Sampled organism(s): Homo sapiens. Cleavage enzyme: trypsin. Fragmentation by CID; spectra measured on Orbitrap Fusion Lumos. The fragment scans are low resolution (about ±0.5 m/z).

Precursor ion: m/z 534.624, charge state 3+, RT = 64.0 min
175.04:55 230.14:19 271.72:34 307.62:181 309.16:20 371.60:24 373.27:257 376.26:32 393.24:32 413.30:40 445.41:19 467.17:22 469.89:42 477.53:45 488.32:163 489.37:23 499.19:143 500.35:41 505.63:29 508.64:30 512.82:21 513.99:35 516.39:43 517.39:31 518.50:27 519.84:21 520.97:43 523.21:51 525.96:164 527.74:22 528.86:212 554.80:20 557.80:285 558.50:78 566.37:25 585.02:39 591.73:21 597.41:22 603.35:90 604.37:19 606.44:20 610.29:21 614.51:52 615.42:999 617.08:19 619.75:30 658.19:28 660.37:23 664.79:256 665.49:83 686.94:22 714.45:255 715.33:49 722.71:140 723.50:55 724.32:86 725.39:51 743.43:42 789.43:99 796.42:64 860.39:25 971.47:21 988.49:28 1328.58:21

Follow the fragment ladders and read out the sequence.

For precursor m/z 534.624 and charge 3+: neutral mass 1600.850 Da.

Take water plus a proton (19.018) as the start and read the y series from the C-terminus:
y1 175.04: +156.02 = R
y3 373.27: +198.23 = possibly P + T, or V + V
y4 488.32: +115.05 = D
y5 603.35: +115.03 = D
y6 789.43: +186.08 = W
y7 860.39: +70.96 = A
y8 988.49: +128.10 = Q
Delta (MH+ - last y): 613.37 = residues left unassigned

b series, reading in from the N-terminus, initial value a proton (1.007):
b ion 614.51: +613.50 = residues left unassigned
b ion 1328.58: +714.07 = a gap consistent with K(+229.16) + K(+229.16)
Beyond the last b ion, up to the whole peptide (MH+, less water): 255.27 = possibly R + V

Given the precursor mass, the b ion at 1328.58 and the y ion at 373.27 break bonds that are 98.99 apart: V
Given the precursor mass, the b ion at 1328.58 and the y ion at 175.04 break bonds that are 99.24 apart: V

These steps get as far as <613.50>QAWDDVVR, leaving the gaps open.

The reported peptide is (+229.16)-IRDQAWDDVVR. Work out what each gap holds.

(+229.16)-IRD weighs 613.375, for the gap of 613.50.
Peptide mass: 1600.852 Da (calculated).

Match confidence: 99%
Identified fragments: b8(2+) (615.42), b7(2+) (557.80), y3 (373.27), b9(2+) (664.79), b10(2+) or a4 (714.45), precursor-18(3+) (528.86), b3(2+) (307.62), y4 (488.32), y6 (789.43), y5 (603.35), b4-18 (724.32), y1 (175.04), b3 (614.51), y8 (988.49), y7 (860.39), y4 M+1 (489.37), b3-17 (597.41), y8-17 (971.47), b9 (1328.58), y5 M+1 (604.37)